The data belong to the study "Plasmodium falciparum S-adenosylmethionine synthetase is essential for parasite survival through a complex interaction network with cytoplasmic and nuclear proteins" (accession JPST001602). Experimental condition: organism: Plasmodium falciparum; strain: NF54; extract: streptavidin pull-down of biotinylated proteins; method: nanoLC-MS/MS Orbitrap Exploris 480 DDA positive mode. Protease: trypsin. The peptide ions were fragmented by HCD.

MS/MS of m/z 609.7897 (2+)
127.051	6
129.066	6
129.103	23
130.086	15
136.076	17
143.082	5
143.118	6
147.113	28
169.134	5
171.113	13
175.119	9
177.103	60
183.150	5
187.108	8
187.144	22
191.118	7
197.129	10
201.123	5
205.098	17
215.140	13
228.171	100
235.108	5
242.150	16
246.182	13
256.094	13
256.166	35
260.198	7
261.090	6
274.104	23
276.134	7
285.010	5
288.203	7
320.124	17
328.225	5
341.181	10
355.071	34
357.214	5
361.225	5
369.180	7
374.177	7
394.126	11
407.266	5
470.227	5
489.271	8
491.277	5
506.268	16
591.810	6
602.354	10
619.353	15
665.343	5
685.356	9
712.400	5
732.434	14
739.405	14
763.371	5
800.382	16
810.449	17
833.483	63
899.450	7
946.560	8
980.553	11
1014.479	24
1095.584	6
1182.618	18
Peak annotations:
y1 +K 147.113
y2 +L 260.198
y3 +F 407.266
y5 +YD 685.356
y6 +D 800.382
y7 +V 899.450
y8 +D 1014.479
b2 +GF 205.098
b3 +D 320.124
y1-H2O 129.103
y1-NH3 130.086
a2 177.103
internal DYD 394.126
Y immonium 136.076
Candidate sequences:
1. GFDVDYDFLK [99%]
Modified residues: none
Calculated monoisotopic mass: 1217.5605 Da
Error: +3.6 ppm
Share of listed intensity explained: 28%
Cleavages seen: 7 of 9
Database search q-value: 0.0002
Measured neutral mass: 1217.565 Da